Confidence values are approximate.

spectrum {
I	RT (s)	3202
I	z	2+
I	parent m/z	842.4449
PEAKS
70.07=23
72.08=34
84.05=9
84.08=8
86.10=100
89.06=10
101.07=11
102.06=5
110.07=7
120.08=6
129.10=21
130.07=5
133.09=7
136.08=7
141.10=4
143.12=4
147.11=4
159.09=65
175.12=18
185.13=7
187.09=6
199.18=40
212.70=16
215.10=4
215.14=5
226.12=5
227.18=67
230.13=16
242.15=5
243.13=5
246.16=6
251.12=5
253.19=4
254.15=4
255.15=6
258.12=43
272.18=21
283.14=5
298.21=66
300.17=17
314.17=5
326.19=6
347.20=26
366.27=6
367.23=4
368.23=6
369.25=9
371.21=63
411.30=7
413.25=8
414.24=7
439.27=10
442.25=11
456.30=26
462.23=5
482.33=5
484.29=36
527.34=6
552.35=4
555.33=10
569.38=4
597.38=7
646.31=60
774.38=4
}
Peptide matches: {"ILAWLANGAQPSDTAR": "99%"}
PTMs: none
Mass error: +0.7 ppm
Matched intensity: 73%
Cleavages seen: 10 of 15
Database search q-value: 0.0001
Protein match: Small ribosomal subunit protein bS16 (rpsP, A0A3F3HC10)
Location: 56-71
Protein's organism: Fructobacillus tropaeoli
Order taken from the database: A6-A9, P11-S12
Annotation:
m/z 86.10: imm(L/I)
m/z 227.18: b2
m/z 298.21: b3
m/z 159.09: imm(W)
m/z 371.21: internal LAW
m/z 646.31: y6
m/z 258.12: internal AW
m/z 199.18: a2
m/z 484.29: b4
m/z 347.20: y3
m/z 456.30: a4
m/z 70.07: imm(P)
m/z 272.18: internal WL-28
m/z 175.12: y1
m/z 300.17: internal WL
m/z 230.13: internal AW-28
m/z 101.07: imm(Q)
m/z 442.25: internal AWLA
m/z 84.05: imm(Q-17)
m/z 185.13: internal LA
m/z 597.38: b5
m/z 246.16: y2
m/z 226.12: internal QP
m/z 462.23: y4
m/z 569.38: a5
m/z 774.38: y7

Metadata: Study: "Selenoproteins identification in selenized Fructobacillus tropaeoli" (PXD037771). The sample under study is from Fructobacillus tropaeoli. The sample: strain: CRL 2034; material: cell-free extract; medium: MRSf; time: 24 h growth; extract: size-exclusion chromatography selenium peak fraction, trypsin digest. Digestion enzyme: trypsin. Instrument: Q Exactive HF, HCD.